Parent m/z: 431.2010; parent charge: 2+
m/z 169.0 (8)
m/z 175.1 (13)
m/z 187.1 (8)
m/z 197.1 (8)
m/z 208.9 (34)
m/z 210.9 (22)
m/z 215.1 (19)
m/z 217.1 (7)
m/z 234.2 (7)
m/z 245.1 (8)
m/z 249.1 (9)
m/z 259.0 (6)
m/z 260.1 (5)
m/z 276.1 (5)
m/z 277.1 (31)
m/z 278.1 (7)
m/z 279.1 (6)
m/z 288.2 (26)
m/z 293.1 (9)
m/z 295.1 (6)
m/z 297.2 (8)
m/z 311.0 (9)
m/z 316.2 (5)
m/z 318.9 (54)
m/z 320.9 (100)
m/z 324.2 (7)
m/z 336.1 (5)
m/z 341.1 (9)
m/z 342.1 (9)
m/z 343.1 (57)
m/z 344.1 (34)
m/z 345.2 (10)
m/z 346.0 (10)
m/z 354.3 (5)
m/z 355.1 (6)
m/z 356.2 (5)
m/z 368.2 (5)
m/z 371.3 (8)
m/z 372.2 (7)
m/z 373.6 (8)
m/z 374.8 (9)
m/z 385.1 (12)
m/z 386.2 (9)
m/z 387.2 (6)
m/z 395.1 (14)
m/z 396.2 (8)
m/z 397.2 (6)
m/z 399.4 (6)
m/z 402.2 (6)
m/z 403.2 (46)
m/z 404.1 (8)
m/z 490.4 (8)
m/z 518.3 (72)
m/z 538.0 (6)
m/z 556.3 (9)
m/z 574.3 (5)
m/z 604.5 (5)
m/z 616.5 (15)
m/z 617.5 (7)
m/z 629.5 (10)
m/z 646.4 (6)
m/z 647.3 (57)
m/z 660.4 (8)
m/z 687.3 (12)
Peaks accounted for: y1 = 175.1, y2 = 288.2, y3 = 403.2, y4 = 518.3, y5 = 647.3, b2 = 215.1, b5 = 574.3, b6 = 687.3, y3-H2O = 385.1, b2-H2O = 197.1, a2 = 187.1, a3 = 316.2, y3 iso1 = 404.1
Putative IDs:
- S(+27.99)VEDDIR (45%)
- (+27.99)-SVEDDIR (45%)
These differ only in where the modification sits.
Source protein: Probable eukaryotic initiation factor 4A (TCDM_08391, V5ASE8)
Species: Trypanosoma cruzi
Neutral mass: 860.387 Da

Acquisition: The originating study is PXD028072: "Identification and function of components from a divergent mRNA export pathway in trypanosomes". Sample species: Trypanosoma cruzi Dm28c. Conditions of this sample: strain: Dm28c; treatment: pull-down bait TceIF4AIII. Digestion was done with trypsin. The measurements were made on LTQ Orbitrap XL ETD. Fragment m/z values are accurate only to about 0.5.